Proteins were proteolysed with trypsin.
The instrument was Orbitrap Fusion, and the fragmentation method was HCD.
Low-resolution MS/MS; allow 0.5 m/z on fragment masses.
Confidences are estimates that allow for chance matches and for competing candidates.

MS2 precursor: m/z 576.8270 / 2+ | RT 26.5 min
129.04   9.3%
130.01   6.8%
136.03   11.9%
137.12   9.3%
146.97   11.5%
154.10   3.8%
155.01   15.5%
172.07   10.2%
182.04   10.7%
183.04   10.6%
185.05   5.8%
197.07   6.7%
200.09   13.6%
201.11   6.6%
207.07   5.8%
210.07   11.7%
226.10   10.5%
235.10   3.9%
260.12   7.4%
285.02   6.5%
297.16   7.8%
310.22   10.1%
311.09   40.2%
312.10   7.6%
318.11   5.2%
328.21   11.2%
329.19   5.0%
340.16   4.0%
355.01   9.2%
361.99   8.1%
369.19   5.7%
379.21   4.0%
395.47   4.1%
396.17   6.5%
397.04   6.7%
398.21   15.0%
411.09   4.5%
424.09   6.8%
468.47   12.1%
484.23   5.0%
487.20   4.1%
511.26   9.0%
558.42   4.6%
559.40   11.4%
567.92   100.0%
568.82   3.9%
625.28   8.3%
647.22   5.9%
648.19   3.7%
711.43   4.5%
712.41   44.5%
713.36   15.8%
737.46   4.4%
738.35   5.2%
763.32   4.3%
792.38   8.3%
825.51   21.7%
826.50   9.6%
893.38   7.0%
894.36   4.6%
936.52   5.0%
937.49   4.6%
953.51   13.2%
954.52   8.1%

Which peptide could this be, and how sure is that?
QAQISNITAAK[Label:13C(6)15N(2)]
Confidence: very strong

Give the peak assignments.
155.01: y(1), 226.10: y(2), 297.16: y(3), 398.21: y(4), 511.26: y(5), 712.41: y(7), 825.51: y(8), 953.51: y(9), 200.09: b(2), 328.21: b(3), 936.52: y(9)-NH3, 182.04: b(2)-H2O, 310.22: b(3)-H2O, 311.09: b(3)-NH3, 424.09: b(4)-NH3, 737.46: b(7)-H2O, 738.35: b(7)-NH3, 172.07: a(2), 625.28: y(6) or b(6)-NH3, 567.92: prec-H2O++, 713.36: y(7) 13C, 826.50: y(8) 13C, 954.52: y(9) 13C

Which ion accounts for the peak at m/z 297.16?
Assignment for m/z 297.16: y(3), i.e. the last 3 residues (AAK), charge 1+.

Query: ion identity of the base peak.
The signal at m/z 567.92 corresponds to prec-H2O++, namely the whole peptide after loss of water.

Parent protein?
T-complex protein 1 subunit gamma (CCT3, P39077), residues 19 to 29.

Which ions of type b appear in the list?
b2 and b3.